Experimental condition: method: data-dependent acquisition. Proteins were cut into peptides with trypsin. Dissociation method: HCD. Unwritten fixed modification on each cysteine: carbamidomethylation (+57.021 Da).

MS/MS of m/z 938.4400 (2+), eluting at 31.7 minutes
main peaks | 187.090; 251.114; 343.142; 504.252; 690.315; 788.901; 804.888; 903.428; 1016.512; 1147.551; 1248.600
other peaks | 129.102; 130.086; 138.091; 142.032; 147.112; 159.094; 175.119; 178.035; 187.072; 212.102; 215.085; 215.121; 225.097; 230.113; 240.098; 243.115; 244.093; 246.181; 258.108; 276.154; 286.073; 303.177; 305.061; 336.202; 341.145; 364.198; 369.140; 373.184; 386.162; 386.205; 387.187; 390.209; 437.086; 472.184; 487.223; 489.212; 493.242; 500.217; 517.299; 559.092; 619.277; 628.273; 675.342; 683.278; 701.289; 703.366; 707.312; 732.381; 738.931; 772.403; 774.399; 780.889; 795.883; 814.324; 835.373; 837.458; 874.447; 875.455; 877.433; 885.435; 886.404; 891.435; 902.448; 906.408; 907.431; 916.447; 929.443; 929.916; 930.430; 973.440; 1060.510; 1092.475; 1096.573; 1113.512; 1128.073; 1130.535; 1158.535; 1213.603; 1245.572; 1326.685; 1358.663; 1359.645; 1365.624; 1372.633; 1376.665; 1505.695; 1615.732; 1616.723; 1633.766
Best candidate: no confident match
Measured neutral mass: 1874.865 Da